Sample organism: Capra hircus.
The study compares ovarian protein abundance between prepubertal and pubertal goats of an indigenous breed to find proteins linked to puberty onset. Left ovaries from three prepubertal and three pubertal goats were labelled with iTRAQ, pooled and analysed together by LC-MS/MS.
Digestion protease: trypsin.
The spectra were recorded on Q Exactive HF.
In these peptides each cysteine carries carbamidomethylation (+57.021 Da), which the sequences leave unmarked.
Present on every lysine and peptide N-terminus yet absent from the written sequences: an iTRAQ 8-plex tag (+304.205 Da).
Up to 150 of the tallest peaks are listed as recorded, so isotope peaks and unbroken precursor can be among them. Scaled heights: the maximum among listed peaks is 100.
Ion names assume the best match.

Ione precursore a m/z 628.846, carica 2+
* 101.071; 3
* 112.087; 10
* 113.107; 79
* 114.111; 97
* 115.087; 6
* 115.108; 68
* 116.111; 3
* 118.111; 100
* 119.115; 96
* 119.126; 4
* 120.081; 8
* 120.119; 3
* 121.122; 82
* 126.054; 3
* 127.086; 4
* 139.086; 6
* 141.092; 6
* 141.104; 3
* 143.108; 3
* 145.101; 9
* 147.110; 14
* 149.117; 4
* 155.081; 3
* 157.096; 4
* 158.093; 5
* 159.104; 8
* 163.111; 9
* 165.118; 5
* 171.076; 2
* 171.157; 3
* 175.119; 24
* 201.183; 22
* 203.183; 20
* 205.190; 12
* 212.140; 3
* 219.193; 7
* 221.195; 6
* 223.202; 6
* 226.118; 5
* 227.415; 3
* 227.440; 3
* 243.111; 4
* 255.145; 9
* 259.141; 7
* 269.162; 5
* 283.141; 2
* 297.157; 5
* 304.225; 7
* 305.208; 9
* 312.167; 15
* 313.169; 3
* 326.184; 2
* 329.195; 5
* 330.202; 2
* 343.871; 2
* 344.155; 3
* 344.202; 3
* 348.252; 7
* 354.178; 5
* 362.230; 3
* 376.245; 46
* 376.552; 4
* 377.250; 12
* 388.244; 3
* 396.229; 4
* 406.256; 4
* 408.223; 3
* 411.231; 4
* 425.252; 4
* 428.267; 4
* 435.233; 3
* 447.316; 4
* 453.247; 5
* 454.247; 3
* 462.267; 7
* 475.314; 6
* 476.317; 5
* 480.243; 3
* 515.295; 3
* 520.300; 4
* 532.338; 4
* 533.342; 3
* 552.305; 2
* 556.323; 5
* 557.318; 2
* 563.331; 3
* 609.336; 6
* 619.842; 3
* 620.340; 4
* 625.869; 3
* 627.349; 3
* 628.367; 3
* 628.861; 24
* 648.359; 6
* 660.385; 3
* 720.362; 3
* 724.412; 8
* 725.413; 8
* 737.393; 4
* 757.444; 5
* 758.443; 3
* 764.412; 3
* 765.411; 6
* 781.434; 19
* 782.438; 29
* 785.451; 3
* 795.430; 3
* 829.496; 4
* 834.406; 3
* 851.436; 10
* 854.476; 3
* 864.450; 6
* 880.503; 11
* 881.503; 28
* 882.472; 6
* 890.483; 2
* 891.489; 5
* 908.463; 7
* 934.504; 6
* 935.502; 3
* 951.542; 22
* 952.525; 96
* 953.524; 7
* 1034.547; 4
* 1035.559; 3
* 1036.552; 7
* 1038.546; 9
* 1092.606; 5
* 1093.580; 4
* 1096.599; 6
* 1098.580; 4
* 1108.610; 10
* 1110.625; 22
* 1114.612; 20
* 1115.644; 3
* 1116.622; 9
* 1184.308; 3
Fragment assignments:
- 175.119: y1+ +R
- 462.267: y4+ +SVT
- 609.336: y5+ +F
- 737.393: y6+ +Q
- 851.436: y7+ +N
- 406.256: b1+ +T
- 520.300: b2+ +N
- 648.359: b3+ +Q
- 795.430: b4+ +F
- 158.093: y1-NH3+
- 259.141: y2-NH3+
- 720.362: y6-NH3+
- 834.406: y7-NH3+
- 864.450: b5-H2O+
- 619.842: p-H2O++
- 620.340: p-NH3++
- 101.071: Imm-Q
- 112.087: Imm-R-NH3
- 113.107: reporter ion
- 114.111: reporter ion
- 115.108: reporter ion
- 116.111: reporter ion
- 118.111: reporter ion
- 119.115: reporter ion
- 120.119: reporter ion
- 121.122: reporter ion
Plausible peptides: {"TNQFSVTR": "strong, 90%"}
Formula: C47[13C]7H89N16[15N]O17
Calculated mass: 1255.6828 Da
Share of listed intensity explained: 43%
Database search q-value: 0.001
Order not shown by the fragments: S5-T7